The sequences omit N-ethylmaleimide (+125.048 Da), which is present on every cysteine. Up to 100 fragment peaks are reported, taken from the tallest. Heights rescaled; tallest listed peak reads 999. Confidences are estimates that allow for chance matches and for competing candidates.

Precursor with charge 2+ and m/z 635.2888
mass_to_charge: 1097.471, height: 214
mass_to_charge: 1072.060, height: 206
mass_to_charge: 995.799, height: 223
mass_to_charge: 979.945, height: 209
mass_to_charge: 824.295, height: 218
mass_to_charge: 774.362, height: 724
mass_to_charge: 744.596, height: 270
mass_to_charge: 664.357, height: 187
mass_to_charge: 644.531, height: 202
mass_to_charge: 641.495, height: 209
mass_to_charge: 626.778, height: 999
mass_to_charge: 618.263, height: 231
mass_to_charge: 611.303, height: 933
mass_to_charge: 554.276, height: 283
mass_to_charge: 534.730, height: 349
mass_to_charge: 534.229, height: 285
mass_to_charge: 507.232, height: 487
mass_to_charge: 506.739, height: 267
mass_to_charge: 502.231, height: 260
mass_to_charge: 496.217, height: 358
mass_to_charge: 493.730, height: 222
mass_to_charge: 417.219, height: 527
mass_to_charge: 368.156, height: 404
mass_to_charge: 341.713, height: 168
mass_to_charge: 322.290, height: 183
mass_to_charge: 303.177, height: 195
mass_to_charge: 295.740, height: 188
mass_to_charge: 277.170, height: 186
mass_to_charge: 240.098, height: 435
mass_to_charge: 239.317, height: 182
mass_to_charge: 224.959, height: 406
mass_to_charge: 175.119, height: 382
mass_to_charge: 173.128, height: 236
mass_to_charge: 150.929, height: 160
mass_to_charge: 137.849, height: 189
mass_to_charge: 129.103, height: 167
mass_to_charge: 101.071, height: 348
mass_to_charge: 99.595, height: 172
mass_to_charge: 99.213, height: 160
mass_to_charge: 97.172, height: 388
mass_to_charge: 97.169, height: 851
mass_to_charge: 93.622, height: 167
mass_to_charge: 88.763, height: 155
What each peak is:
175.119  y1
303.177  y2
417.219  y3
554.276  y4
611.303  y5
774.362  y6
240.098  b2
368.156  b3
496.217  b4
507.232  y8-NH3++
626.778  parent-NH3++
101.071  immonium Q
Likeliest peptide: (pyro)-QQQQYGHNQR
P(correct): 99%
Calculated monoisotopic mass: 1268.5646 Da
Explained intensity: 45%
Protein: 5'-3' exoribonuclease 2 homolog (Rat1, Q9VM71)
Position in protein: 859-868

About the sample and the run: Sample: Drosophila melanogaster. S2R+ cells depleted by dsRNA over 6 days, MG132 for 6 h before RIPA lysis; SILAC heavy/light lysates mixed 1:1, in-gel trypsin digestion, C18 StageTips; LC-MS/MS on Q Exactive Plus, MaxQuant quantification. Sample details: strain: S2R+; material: cells; genotype: control knockdown (lacZ dsRNA). Cleavage enzyme: trypsin. Measured on Q Exactive Plus (HCD).